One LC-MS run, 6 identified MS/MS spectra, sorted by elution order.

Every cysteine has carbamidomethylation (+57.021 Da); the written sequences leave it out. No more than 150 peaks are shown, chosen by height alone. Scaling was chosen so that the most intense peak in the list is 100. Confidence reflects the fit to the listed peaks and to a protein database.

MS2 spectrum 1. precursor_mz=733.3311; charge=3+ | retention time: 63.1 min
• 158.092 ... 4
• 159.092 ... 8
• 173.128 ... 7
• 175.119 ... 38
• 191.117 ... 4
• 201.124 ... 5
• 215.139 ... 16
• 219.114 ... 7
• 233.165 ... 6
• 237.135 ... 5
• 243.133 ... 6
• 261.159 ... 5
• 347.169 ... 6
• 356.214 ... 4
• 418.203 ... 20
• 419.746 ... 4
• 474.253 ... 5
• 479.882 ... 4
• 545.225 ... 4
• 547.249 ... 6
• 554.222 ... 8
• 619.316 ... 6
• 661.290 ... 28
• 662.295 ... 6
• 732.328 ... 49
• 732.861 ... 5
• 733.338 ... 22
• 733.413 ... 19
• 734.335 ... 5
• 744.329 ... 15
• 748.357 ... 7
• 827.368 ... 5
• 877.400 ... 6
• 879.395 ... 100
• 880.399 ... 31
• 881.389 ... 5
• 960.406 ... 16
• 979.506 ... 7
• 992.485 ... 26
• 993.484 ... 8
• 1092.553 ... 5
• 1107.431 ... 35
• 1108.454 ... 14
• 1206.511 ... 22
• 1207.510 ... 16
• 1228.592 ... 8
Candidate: SYHENLTDM[+15.9949]VIFANEAGDR
Estimated probability: 99%
Protein: SnoaL-like domain-containing protein (Pden_2128, A1B3X6)
Organism: Paracoccus denitrificans
Explained peaks:
- 175.119: y1
- 347.169: y3
- 418.203: y4
- 547.249: y5
- 661.290: y6
- 879.395: y8
- 992.485: y9
- 744.329: b6
- 960.406: b8
- 1107.431: b9
- 554.222: b9++
- 1206.511: b10
- 158.092: y1-NH3
- 827.368: b7-H2O
- 545.225: b9-H2O++
- 191.117: internal-FA-CO
- 215.139: internal-LT
- 219.114: internal-FA
- 233.165: internal-IF-CO
- 261.159: internal-IF
- 662.295: y6 13C
- 880.399: y8 13C
- 993.484: y9 13C
- 1207.510: b10 13C

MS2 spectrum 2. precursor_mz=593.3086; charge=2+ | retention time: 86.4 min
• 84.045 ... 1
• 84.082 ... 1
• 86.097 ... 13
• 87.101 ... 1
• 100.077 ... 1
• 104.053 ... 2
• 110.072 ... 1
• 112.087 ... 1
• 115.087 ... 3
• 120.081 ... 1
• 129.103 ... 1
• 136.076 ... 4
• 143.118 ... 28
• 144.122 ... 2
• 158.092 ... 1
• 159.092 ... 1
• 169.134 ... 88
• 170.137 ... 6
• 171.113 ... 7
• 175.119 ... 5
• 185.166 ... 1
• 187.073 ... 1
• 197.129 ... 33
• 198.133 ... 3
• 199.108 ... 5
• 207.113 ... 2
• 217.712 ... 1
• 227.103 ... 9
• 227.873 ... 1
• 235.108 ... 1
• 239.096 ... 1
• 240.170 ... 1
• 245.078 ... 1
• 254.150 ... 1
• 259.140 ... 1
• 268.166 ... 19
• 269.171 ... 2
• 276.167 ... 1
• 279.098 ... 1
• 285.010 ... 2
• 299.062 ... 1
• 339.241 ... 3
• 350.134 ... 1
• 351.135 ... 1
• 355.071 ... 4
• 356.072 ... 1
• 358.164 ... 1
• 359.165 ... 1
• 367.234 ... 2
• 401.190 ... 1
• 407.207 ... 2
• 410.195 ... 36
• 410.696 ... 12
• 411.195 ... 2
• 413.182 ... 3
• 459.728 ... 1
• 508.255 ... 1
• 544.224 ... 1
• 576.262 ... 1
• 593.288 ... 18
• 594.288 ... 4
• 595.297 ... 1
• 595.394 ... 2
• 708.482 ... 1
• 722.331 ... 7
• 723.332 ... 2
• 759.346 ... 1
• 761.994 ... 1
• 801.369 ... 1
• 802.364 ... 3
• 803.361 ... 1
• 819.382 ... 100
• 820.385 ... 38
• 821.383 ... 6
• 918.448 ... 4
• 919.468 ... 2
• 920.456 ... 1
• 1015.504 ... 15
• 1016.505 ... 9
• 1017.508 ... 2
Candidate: GLPVPEWMTR
Estimated probability: 99%
Protein: Pyridoxal-5'-phosphate-dependent enzyme, beta subunit (Pden_3861, A1B8T3)
Organism: Paracoccus denitrificans
Explained peaks:
- 175.119: y1
- 276.167: y2
- 407.207: y3
- 722.331: y5
- 819.382: y6
- 410.195: y6++
- 918.448: y7
- 459.728: y7++
- 1015.504: y8
- 508.255: y8++
- 171.113: b2
- 268.166: b3
- 367.234: b4
- 158.092: y1-NH3
- 259.140: y2-NH3
- 576.262: y4-NH3
- 801.369: y6-H2O
- 401.190: y6-H2O++
- 143.118: a2
- 240.170: a3
- 339.241: a4
- 169.134: internal-PV-CO
- 197.129: internal-PV
- 199.108: internal-PE-CO
- 227.103: internal-PE
- 413.182: internal-PEW
- 544.224: internal-PEWM
- 84.045: immonium E-H2O
- 86.097: immonium L/I
- 104.053: immonium M
- 112.087: immonium R-NH3
- 159.092: immonium W
- 87.101: immonium L/I 13C
- 144.122: a2 13C
- 170.137: internal-PV-CO 13C
- 198.133: internal-PV 13C
- 269.171: b3 13C
- 410.696: y6++ 13C
- 411.195: y6++ 13C2
- 723.332: y5 13C
- 820.385: y6 13C
- 821.383: y6 13C2
- 1016.505: y8 13C
- 1017.508: y8 13C2

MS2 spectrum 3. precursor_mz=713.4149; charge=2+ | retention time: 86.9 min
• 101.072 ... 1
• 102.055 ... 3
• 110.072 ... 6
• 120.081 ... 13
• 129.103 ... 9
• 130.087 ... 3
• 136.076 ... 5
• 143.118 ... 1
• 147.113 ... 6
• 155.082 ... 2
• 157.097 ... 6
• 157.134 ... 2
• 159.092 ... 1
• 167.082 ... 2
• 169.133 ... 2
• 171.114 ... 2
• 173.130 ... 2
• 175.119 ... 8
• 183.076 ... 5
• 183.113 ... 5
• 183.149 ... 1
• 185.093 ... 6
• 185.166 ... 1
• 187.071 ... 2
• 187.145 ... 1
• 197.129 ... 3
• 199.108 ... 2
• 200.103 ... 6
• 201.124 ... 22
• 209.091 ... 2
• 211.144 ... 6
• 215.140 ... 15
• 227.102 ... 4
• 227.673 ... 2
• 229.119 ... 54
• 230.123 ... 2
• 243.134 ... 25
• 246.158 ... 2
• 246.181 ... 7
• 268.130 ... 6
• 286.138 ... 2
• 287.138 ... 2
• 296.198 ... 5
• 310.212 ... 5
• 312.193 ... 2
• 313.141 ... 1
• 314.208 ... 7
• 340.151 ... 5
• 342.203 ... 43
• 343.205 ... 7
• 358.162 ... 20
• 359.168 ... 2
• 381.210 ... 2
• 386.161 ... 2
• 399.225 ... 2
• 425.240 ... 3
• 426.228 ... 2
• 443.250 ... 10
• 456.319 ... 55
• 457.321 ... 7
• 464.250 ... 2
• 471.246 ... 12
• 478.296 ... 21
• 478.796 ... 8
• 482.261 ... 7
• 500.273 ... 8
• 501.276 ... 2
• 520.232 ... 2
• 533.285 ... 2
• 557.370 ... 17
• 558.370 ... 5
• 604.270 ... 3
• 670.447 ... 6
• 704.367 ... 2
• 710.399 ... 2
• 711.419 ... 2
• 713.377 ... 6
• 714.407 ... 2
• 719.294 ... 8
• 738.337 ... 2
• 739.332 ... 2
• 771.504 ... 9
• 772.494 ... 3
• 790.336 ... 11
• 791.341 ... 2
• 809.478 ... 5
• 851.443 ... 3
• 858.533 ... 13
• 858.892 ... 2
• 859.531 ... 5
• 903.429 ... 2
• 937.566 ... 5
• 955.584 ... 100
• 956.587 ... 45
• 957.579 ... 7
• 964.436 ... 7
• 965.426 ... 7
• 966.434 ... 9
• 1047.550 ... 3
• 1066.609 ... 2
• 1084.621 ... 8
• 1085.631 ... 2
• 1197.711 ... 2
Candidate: LDLEPSTITPLVK
Estimated probability: 99%
Protein: Transcriptional regulator, MarR family (Pden_1068, A1B0Y3)
Organism: Paracoccus denitrificans
Explained peaks:
- 147.113: y1
- 246.181: y2
- 456.319: y4
- 557.370: y5
- 670.447: y6
- 771.504: y7
- 858.533: y8
- 955.584: y9
- 478.296: y9++
- 1084.621: y10
- 1197.711: y11
- 229.119: b2
- 342.203: b3
- 471.246: b4
- 129.103: y1-H2O
- 130.087: y1-NH3
- 937.566: y9-H2O
- 1066.609: y10-H2O
- 201.124: a2
- 314.208: a3
- 443.250: a4
- 157.097: internal-PS-CO
- 167.082: internal-PS-H2O
- 171.114: internal-TP-CO
- 183.149: internal-PL-CO
- 185.093: internal-PS
- 187.145: internal-TI-CO
- 197.129: internal-TI-H2O
- 199.108: internal-TP
- 209.091: internal-EP-H2O
- 211.144: internal-PL
- 215.140: internal-TI
- 227.102: internal-EP
- 243.134: internal-LE
- 268.130: internal-PST-H2O
- 286.138: internal-PST
- 310.212: internal-PLV
- 312.193: internal-ITP
- 340.151: internal-DLE-H2O
- 358.162: internal-DLE
- 399.225: internal-PSTI
- 500.273: internal-PSTIT
- 102.055: immonium E
- 230.123: b2 13C
- 343.205: b3 13C
- 359.168: internal-DLE 13C
- 457.321: y4 13C
- 478.796: y9++ 13C
- 501.276: internal-PSTIT 13C
- 558.370: y5 13C
- 859.531: y8 13C
- 956.587: y9 13C
- 1085.631: y10 13C

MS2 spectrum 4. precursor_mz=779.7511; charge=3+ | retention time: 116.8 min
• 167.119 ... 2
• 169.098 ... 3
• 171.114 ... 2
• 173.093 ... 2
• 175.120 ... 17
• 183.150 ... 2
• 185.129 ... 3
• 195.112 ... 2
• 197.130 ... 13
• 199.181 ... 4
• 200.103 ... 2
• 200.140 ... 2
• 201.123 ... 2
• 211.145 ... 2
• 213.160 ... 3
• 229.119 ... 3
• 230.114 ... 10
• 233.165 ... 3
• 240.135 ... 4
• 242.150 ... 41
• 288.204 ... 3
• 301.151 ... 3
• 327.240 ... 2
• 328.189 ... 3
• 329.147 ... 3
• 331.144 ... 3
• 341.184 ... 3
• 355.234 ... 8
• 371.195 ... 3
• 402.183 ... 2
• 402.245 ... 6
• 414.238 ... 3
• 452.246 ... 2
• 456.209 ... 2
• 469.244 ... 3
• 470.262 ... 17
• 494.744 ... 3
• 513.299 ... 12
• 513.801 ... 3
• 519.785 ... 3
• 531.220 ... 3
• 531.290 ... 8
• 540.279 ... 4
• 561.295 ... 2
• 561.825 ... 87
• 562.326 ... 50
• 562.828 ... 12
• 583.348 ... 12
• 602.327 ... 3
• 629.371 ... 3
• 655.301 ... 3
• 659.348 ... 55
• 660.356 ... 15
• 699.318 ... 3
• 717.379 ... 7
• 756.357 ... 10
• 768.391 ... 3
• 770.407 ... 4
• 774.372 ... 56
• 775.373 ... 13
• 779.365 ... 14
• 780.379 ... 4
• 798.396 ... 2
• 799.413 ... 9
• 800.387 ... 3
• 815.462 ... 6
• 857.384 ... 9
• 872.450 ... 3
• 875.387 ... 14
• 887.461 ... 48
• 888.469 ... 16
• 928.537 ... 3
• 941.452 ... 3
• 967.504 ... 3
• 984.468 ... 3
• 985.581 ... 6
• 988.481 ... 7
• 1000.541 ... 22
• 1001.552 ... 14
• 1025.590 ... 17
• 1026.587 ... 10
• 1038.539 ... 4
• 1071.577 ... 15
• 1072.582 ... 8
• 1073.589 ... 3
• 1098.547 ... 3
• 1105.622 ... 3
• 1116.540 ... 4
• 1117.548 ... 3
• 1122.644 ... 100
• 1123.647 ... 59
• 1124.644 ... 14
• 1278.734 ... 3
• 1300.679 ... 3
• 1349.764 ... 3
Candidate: MAQAESVTGIAGVPPLWNQIVR
Estimated probability: 98%
Protein: AMP-dependent synthetase and ligase (Pden_1292, A1B1K3)
Organism: Paracoccus denitrificans
Explained peaks:
- 175.120: y1
- 629.371: y5
- 815.462: y6
- 928.537: y7
- 1025.590: y8
- 513.299: y8++
- 1122.644: y9
- 561.825: y9++
- 1278.734: y11
- 1349.764: y12
- 331.144: b3
- 402.183: b4
- 531.220: b5
- 875.387: b9
- 988.481: b10
- 1116.540: b12
- 1105.622: y9-NH3
- 699.318: b7-H2O
- 857.384: b9-H2O
- 242.150: internal-GIA
- 329.147: internal-QAE
- 513.801: y8++ 13C
- 562.326: y9++ 13C
- 562.828: y9++ 13C2
- 1026.587: y8 13C
- 1117.548: b12 13C
- 1123.647: y9 13C
- 1124.644: y9 13C2

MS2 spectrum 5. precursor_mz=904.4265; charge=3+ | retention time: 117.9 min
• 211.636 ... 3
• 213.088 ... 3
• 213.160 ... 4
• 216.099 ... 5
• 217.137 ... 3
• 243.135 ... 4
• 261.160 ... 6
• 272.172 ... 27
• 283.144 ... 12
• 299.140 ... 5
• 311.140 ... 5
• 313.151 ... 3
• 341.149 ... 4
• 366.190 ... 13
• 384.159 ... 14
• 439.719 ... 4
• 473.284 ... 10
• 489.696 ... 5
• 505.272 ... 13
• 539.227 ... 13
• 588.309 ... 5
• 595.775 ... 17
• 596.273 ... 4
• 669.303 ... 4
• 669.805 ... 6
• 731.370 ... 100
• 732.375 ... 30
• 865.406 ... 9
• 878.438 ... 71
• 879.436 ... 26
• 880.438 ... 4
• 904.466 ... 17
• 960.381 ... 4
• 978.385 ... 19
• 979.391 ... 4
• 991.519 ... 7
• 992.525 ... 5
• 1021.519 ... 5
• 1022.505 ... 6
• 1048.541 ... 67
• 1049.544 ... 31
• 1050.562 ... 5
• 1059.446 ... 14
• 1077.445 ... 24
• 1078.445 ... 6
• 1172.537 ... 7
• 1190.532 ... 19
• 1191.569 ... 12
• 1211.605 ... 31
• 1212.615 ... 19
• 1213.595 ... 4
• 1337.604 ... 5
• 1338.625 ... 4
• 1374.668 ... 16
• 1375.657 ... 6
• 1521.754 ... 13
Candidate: ETGATCADTAVIFYYGIFPETTQR
Estimated probability: 90%
Protein: Orotate phosphoribosyltransferase (pyrE, A1BAI8)
Organism: Paracoccus denitrificans
Explained peaks:
- 505.272: y4
- 731.370: y6
- 366.190: y6++
- 878.438: y7
- 439.719: y7++
- 991.519: y8
- 1048.541: y9
- 1211.605: y10
- 1374.668: y11
- 1521.754: y12
- 978.385: b10
- 1077.445: b11
- 1190.532: b12
- 1337.604: b13
- 213.088: b2-H2O
- 341.149: b4-H2O
- 960.381: b10-H2O
- 1059.446: b11-H2O
- 1172.537: b12-H2O
- 213.160: internal-VI
- 261.160: internal-IF
- 283.144: internal-FY-CO
- 311.140: internal-FY
- 732.375: y6 13C
- 879.436: y7 13C
- 880.438: y7 13C2
- 979.391: b10 13C
- 992.525: y8 13C
- 1049.544: y9 13C
- 1078.445: b11 13C
- 1212.615: y10 13C

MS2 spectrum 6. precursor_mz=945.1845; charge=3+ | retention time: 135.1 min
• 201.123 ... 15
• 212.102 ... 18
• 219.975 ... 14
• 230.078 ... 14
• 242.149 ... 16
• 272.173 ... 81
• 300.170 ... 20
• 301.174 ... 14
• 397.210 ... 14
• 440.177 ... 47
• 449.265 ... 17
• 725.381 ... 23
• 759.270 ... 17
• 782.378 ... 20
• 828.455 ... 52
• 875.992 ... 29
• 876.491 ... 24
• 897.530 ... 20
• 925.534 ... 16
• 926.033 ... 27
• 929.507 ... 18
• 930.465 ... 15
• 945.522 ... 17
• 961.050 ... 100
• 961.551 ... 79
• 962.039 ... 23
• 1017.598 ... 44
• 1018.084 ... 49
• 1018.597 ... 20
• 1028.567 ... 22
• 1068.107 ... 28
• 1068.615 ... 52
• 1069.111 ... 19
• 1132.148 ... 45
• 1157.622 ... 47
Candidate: EVDGGLQTIAVSLPAVVTADLRLNEPR
Estimated probability: 90%
Protein: Electron transfer flavoprotein subunit beta (etfB, P38975)
Organism: Paracoccus denitrificans
Explained peaks:
- 272.173: y2
- 897.530: y7
- 449.265: y7++
- 875.992: y16++
- 925.534: y17++
- 961.050: y18++
- 1017.598: y19++
- 1068.107: y20++
- 1132.148: y21++
- 440.177: b5-H2O
- 782.378: b8-H2O
- 201.123: a2
- 230.078: internal-DGG
- 242.149: internal-LQ
- 876.491: y16++ 13C
- 926.033: y17++ 13C
- 961.551: y18++ 13C
- 1068.615: y20++ 13C
- 1069.111: y20++ 13C2

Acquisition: Sample species: Paracoccus denitrificans PD1222. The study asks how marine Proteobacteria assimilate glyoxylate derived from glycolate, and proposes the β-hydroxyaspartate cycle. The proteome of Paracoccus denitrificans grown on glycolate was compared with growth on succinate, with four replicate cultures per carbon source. For digestion, trypsin was used. The mass spectrometer used for acquisition was Q Exactive.